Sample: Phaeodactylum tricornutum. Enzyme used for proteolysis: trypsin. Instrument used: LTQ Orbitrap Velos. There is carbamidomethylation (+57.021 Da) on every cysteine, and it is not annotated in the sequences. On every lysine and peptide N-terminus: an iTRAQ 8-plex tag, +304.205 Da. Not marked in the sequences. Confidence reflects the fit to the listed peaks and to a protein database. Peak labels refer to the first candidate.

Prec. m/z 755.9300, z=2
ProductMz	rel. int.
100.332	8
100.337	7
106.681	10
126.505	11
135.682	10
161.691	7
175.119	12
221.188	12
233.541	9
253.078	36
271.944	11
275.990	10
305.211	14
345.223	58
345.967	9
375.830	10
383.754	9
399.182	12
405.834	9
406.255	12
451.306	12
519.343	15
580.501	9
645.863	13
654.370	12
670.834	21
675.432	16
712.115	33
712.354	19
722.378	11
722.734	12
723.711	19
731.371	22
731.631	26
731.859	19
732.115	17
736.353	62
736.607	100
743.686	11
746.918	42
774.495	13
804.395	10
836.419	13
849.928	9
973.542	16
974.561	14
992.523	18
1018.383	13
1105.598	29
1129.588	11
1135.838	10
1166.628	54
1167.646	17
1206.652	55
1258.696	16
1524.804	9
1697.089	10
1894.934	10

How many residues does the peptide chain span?
Residues: 12.

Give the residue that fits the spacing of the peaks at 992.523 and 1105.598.
The match is leucine or isoleucine (L/I): gap 113.075, residue mass 113.084.

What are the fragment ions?
175.119  y(1)
345.223  y(3)
836.419  y(8)
992.523  y(10)
1105.598  y(11)
406.255  b(1)
519.343  b(2)
675.432  b(4)
774.495  b(5)
1166.628  b(9)
746.918  p-H2O++
305.211  tag ion

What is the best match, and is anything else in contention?
TLGVVGYGDIGR (0.99)

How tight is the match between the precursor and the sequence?
The m/z calculates to 755.9302, so the error is -0.2 ppm.

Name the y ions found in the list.
y1, y3, y8, y10 and y11.

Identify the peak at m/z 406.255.
m/z 406.255: b(1), the first residue (T), charge 1+.

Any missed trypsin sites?
None present.